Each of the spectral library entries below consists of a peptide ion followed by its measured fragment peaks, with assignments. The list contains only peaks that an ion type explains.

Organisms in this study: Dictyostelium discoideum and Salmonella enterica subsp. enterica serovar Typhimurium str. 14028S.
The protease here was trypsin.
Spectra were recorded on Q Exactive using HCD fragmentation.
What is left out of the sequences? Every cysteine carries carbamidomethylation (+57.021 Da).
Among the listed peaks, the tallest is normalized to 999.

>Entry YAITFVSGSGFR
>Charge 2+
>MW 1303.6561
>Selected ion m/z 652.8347
# m/e intensity label
120.081 148 immonium F
136.075 522 immonium Y
157.133 29 int AI-CO
158.092 19 y1-NH3
175.118 97 y1
185.128 15 int AI
187.143 67 int IT-CO
197.128 75 int IT-H2O
207.112 493 a2
215.138 164 int IT
219.149 40 int FV-CO
221.128 93 int TF-CO
235.107 850 b2
247.145 31 int FV
249.122 92 int TF
268.166 41 int AIT-H2O
286.176 60 int AIT
305.160 14 y2-NH3
334.174 14 int FVS
348.189 112 b3
379.209 55 y3
431.225 77 b4-H2O
449.242 60 b4
466.241 38 y4
506.236 31 y5-NH3
523.260 252 y5
526.778 13 y10-H2O²⁺
592.278 13 y6-H2O
593.269 41 y6-NH3
610.292 742 y6
692.335 35 y7-NH3
709.359 656 y7
856.427 730 y8
939.461 45 y9-H2O
940.450 33 y9-NH3
957.475 999 y9
1070.557 271 y10
1141.594 86 y11
Match confidence: very strong

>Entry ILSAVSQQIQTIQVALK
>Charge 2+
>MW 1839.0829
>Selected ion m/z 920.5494
# m/e intensity label
129.102 241 y1-H2O
147.112 217 y1
199.180 852 a2
216.096 146 int SQ
227.174 817 b2
258.144 296 int SAV
296.195 505 b3-H2O
299.170 154 int QVA
314.206 182 b3
331.233 603 y3
367.231 654 b4-H2O
371.227 833 int LSAV
385.242 512 b4
430.301 440 y4
484.307 563 b5
558.354 640 y5
671.438 166 y6
772.483 508 y7
883.507 196 y8-NH3
900.537 777 y8
922.517 152 b9-H2O
1013.619 796 y9
1141.674 737 y10
1252.714 213 y11-NH3
1356.787 999 y12
1455.828 216 y13
Match confidence: very strong

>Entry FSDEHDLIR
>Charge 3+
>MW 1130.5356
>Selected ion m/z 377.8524
# m/e intensity label
102.055 23 immonium E
110.071 132 immonium H
120.081 999 immonium F
158.092 20 y1-NH3
175.071 40 int SD-CO
175.118 134 y1
203.066 61 int SD
207.112 45 a2
217.080 18 int DE-CO
245.076 10 int DE
249.097 34 int EH-H2O
253.091 23 int HD
267.108 29 int EH
271.176 14 y2-NH3
288.202 53 y2
318.184 10 y5-H2O²⁺
327.189 235 y5²⁺
364.123 35 int DEH-H2O
382.133 15 int DEH
382.704 132 y6-H2O²⁺
391.711 58 y6²⁺
401.285 114 y3
440.217 10 y7-H2O²⁺
449.222 78 y7²⁺
469.167 20 int SDEH
483.733 38 y8-H2O²⁺
492.739 185 y8²⁺
516.312 223 y4
653.370 100 y5
764.395 12 y6-H2O
782.413 34 y6
Match confidence: very strong